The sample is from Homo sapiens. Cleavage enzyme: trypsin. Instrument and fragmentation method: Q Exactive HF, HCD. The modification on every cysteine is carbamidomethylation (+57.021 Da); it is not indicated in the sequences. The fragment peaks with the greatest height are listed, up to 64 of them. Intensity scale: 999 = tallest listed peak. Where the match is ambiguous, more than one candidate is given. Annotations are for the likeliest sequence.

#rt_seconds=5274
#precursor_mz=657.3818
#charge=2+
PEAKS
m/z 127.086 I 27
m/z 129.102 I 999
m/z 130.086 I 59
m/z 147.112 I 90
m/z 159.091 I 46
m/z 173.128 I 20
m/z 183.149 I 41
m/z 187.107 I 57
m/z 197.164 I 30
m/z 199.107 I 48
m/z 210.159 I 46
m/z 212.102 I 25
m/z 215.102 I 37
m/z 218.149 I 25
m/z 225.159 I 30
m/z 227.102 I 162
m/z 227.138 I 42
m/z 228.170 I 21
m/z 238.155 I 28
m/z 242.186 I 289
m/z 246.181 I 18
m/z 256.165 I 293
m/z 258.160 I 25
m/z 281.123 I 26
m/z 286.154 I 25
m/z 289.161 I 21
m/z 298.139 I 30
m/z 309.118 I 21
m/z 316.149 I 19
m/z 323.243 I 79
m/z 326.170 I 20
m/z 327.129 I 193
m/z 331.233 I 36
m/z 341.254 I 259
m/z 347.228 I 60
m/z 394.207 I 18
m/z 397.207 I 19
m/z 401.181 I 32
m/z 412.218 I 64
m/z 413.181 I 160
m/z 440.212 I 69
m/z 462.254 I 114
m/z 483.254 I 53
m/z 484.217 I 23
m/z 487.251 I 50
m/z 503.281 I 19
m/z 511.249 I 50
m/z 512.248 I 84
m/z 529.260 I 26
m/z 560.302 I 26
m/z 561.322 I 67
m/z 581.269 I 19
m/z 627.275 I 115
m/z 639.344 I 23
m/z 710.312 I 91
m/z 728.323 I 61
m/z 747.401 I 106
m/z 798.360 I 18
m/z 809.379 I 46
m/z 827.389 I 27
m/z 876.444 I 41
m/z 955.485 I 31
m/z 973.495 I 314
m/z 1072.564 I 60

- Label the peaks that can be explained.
  147.112: y1 | 246.181: y2 | 347.228: y3 | 462.254: y4 | 561.322: y5 | 747.401: y6 | 876.444: y7 | 973.495: y8 | 487.251: y8(2+) | 1072.564: y9 | 242.186: b2 | 341.254: b3 | 129.102: y1-H2O | 130.086: y1-NH3 | 228.170: y2-H2O | 955.485: y8-H2O | 225.159: b2-NH3 | 323.243: b3-H2O | 298.139: internal-VDT-H2O | 316.149: internal-VDT | 326.170: internal-VPE | 401.181: internal-WVD | 413.181: internal-PEW | 512.248: internal-VPEW | 627.275: internal-PEWVD | 728.323: internal-PEWVDT | 159.091: imm W

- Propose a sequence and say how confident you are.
    LKVPEWVDTVK (90%)

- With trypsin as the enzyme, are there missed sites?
  The chain stayed uncut after K2, which makes 1.

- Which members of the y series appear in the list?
  y1, y2, y3, y4, y5, y6, y7, y8 and y9.